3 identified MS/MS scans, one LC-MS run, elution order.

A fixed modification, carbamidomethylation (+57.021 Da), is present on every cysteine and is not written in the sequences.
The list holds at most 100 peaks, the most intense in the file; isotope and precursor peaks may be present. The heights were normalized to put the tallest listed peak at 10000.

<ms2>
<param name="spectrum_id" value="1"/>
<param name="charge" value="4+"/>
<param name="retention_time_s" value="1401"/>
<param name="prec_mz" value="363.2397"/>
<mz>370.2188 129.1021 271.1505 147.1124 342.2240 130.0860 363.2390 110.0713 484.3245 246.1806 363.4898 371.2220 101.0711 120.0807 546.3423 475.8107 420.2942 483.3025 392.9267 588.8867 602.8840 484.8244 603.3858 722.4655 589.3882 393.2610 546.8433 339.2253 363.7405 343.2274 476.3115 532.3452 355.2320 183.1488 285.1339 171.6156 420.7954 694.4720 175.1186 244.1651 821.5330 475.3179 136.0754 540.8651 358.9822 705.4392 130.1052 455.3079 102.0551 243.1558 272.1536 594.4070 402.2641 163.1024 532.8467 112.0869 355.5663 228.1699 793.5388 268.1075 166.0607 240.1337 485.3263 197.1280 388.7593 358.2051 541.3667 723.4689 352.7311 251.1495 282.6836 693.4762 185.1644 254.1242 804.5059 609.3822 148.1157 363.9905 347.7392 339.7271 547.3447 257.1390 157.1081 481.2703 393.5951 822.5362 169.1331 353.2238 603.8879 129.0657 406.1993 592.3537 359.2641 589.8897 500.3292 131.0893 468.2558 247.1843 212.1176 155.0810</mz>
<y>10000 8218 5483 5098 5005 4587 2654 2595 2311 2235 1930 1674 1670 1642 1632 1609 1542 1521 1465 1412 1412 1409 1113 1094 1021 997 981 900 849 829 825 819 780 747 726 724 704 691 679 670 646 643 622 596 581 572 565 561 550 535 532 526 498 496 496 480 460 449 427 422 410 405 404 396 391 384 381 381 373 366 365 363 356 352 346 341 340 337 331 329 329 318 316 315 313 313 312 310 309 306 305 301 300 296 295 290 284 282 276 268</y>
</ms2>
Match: RNVLQKRPVIVK
Certainty: very high
Chemical formula: C65H120N22O15 | Calculated mass: 1448.9304 Da | Cleavages seen: 7 of 11 | Stretches of unproven order: R1-N2, K6-V9
Assignments: y(1) at 147.1124 | y(2) at 246.1806 | y(3) at 359.2641 | y(7)++ at 420.2942 | y(8)++ at 484.3245 | y(9)++ at 540.8651 | b(2) at 271.1505 | b(3) at 370.2188 | b(4) at 483.3025 | b(9)++ at 546.3423 | b(10)++ at 602.8840 | y(1)-H2O at 129.1021 | y(1)-NH3 at 130.0860 | y(2)-H2O at 228.1699 | y(8)-NH3++ at 475.8107 | b(2)-NH3 at 254.1242 | a(2) at 243.1558 | a(3) at 342.2240 | a(4) at 455.3079 | prec-NH3++++ at 358.9822 | prec++++ at 363.2390 | int. PV-CO at 169.1331 | int. PV at 197.1280 | imm. Q at 101.0711 | imm. R-NH3 at 112.0869 | y(1)-H2O isotope at 130.1052 | y(1)-NH3 isotope at 131.0893 | y(1) isotope at 148.1157 | y(2) isotope at 247.1843 | b(2) isotope at 272.1536 | a(3) isotope at 343.2274 | prec++++ isotope at 363.4898 | prec++++ 2nd isotope at 363.7405 | prec++++ 3rd isotope at 363.9905 | b(3) isotope at 371.2220 | y(7)++ isotope at 420.7954 | y(8)-NH3++ isotope at 476.3115 | y(8)++ isotope at 484.8244 | y(8)++ 2nd isotope at 485.3263 | y(9)++ isotope at 541.3667 | b(9)++ isotope at 546.8433 | b(9)++ 2nd isotope at 547.3447 | b(10)++ isotope at 603.3858 | b(10)++ 2nd isotope at 603.8879

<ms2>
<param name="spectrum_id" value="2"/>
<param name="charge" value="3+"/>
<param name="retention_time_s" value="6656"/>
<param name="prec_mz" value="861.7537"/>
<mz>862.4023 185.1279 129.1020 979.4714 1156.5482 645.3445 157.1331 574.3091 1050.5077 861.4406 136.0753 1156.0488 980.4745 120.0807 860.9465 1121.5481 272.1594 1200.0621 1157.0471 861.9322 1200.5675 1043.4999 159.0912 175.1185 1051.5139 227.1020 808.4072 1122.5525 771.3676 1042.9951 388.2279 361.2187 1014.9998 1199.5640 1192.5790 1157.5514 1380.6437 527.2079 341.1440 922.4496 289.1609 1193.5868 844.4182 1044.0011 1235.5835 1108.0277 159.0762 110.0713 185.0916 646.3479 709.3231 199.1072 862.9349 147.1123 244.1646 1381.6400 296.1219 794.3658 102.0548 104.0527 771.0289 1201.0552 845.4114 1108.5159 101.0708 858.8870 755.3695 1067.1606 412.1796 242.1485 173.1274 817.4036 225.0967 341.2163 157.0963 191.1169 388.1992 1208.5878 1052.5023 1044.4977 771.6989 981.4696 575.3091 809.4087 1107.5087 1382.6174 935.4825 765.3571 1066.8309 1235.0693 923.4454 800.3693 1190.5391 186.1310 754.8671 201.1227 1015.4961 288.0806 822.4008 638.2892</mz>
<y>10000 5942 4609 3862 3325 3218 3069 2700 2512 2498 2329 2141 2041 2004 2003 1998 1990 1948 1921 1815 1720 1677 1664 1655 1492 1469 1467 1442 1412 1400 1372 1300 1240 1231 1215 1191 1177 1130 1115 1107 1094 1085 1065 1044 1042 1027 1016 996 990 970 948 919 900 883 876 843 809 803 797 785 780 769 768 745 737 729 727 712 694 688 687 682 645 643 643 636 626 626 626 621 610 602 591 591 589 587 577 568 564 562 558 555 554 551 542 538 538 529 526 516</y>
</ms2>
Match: IASPEGQDYLKGMAAAGNYAWVNR at M+1
Certainty: high
Chemical formula: C114H172N32O35S | Calculated mass: 2581.2384 Da | Cleavages seen: 18 of 23 | Stretches of unproven order: G6-L10, G12-M13
Assignments: y(1) at 175.1185 | y(2) at 289.1609 | y(3) at 388.2279 | y(4) at 574.3091 | y(5) at 645.3445 | y(6) at 808.4072 | y(7) at 922.4496 | y(8) at 979.4714 | y(9) at 1050.5077 | y(10) at 1121.5481 | y(11) at 1192.5790 | y(13) at 1380.6437 | y(14)++ at 754.8671 | y(19)++ at 1042.9951 | y(20)++ at 1107.5087 | y(21)++ at 1156.0488 | y(21)+++ at 771.0289 | y(22)++ at 1199.5640 | y(23)++ at 1235.0693 | b(2) at 185.1279 | b(3) at 272.1594 | a(2) at 157.1331 | a(3) at 244.1646 | int. SP-CO at 157.0963 | int. AS at 159.0762 | int. SP at 185.0916 | int. PE-CO at 199.1072 | int. PE at 227.1020 | int. KGMA at 388.1992 | int. PEGQ at 412.1796 | int. PEGQD at 527.2079 | imm. Q at 101.0708 | imm. E at 102.0548 | imm. M at 104.0527 | imm. Y at 136.0753 | imm. W at 159.0912 | b(2) isotope at 186.1310 | y(4) isotope at 575.3091 | y(5) isotope at 646.3479 | y(14)++ isotope at 755.3695 | y(21)+++ isotope at 771.3676 | y(21)+++ 2nd isotope at 771.6989 | y(6) isotope at 809.4087 | y(7) isotope at 923.4454 | y(8) isotope at 980.4745 | y(8) 2nd isotope at 981.4696 | y(19)++ isotope at 1043.4999 | y(19)++ 2nd isotope at 1044.0011 | y(19)++ 3rd isotope at 1044.4977 | y(9) isotope at 1051.5139 | y(10) isotope at 1122.5525 | y(21)++ isotope at 1156.5482 | y(21)++ 2nd isotope at 1157.0471 | y(21)++ 3rd isotope at 1157.5514 | y(11) isotope at 1193.5868 | y(22)++ isotope at 1200.0621 | y(22)++ 2nd isotope at 1200.5675 | y(13) isotope at 1381.6400

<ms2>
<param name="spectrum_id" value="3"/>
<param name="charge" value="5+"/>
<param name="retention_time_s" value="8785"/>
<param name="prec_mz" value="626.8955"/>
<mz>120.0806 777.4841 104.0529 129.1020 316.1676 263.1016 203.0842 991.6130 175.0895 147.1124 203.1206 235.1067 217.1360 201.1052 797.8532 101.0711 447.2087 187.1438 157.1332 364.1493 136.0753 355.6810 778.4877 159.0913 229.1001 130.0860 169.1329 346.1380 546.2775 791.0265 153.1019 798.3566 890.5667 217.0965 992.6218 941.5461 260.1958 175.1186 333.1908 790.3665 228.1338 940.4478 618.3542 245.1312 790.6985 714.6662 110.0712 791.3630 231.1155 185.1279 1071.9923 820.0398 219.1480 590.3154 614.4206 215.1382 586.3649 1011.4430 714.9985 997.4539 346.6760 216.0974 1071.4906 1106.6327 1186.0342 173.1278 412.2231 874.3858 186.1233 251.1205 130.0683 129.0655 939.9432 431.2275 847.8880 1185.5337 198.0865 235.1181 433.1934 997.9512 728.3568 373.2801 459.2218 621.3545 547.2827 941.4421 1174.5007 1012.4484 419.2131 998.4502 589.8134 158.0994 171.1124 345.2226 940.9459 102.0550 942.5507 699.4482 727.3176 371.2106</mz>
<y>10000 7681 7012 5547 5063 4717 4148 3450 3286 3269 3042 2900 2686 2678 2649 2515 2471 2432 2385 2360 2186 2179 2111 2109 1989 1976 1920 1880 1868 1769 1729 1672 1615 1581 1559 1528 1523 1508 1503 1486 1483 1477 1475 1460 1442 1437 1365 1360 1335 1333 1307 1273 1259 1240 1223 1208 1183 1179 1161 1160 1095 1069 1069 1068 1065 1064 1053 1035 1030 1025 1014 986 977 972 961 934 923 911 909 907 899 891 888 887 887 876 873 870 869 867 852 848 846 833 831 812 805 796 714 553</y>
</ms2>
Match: MAIMVQSPMFDGKVPHWYHFSCFWK at M+1
Certainty: high
Chemical formula: C148H205N35O33S4 | Calculated mass: 3128.4322 Da | Cleavages seen: 14 of 24 | Stretches of unproven order: M1-A2, Q6-S7, P8-F10, G12-V14, P15-W17, S21-F23
Assignments: y(1) at 147.1124 | y(2) at 333.1908 | y(5) at 727.3176 | y(6) at 874.3858 | y(7) at 1011.4430 | y(8) at 1174.5007 | y(11)++ at 797.8532 | y(14)++ at 939.9432 | y(15)++ at 997.4539 | y(18)+++ at 790.3665 | b(2) at 203.0842 | b(3) at 316.1676 | b(4) at 447.2087 | b(5) at 546.2775 | y(1)-H2O at 129.1020 | y(1)-NH3 at 130.0860 | a(2) at 175.0895 | a(4) at 419.2131 | imm. Q at 101.0711 | imm. M at 104.0529 | imm. H at 110.0712 | imm. F at 120.0806 | imm. Y at 136.0753 | imm. W at 159.0913 | b(5) isotope at 547.2827 | y(18)+++ isotope at 790.6985 | y(18)+++ 2nd isotope at 791.0265 | y(18)+++ 3rd isotope at 791.3630 | y(11)++ isotope at 798.3566 | y(14)++ isotope at 940.4478 | y(14)++ 2nd isotope at 940.9459 | y(14)++ 3rd isotope at 941.4421 | y(15)++ isotope at 997.9512 | y(15)++ 2nd isotope at 998.4502 | y(7) isotope at 1012.4484

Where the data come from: The material is from Homo sapiens. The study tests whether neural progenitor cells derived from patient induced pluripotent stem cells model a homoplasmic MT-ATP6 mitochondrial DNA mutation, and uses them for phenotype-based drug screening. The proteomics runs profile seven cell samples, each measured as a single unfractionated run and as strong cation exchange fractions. Proteolytic enzyme: trypsin. For these spectra the fragmentation method was HCD.